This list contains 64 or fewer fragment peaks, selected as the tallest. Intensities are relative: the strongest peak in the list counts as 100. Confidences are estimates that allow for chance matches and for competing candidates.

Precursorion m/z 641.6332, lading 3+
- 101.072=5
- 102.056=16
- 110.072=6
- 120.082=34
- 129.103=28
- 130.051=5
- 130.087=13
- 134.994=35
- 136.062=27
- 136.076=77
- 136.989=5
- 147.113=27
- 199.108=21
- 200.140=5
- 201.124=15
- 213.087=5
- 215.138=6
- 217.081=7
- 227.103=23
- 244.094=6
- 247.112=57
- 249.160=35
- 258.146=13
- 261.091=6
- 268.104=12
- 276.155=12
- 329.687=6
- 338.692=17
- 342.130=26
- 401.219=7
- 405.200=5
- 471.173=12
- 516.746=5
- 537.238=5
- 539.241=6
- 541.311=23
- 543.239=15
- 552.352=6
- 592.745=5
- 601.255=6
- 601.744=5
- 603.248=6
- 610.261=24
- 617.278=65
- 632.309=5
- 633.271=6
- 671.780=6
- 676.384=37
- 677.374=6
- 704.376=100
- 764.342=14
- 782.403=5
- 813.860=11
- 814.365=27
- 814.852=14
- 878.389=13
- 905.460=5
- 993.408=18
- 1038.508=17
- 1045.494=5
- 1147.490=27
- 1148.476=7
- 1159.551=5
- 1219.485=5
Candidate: PRISSYPEDNFPDEEK
Confidence in the match: 0.99
Other possibilities: none in contention
PTMs: none | Cleavages seen: 10 of 15 | Source protein: Mitogen-activated protein kinase kinase kinase kinase 5 (MAP4K5, Q9Y4K4) | Location: 396-411 | Protein's organism: Homo sapiens | Measured neutral mass: 1921.878 Da
Fragment matches:
  102.06 imm E
  120.08 imm F
  129.10 y1-18
  130.09 y1-17
  136.08 imm Y
  147.11 y1
  199.11 PE-28 internal
  201.12 IS internal
  213.09 PD internal
  227.10 PE internal
  258.15 y2-18
  276.16 y2
  342.13 PED internal
  401.22 b7(2+)
  405.20 y3
  471.17 PDEE internal
  541.31 b5
  601.26 y10-18(2+)
  601.74 y10-17(2+)
  610.26 y10(2+)
  617.28 y5
  676.38 a6
  704.38 b6
  764.34 y6
  878.39 y7
  993.41 y8
  1045.49 b9
  1159.55 b10

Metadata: In terms of species, the sample is from Homo sapiens. The sample: material: colorectal tissue, microdissected cells (FFPE); clinical group: normal mucosa. Digestion of the proteins employed trypsin. Fragment ions were generated by HCD.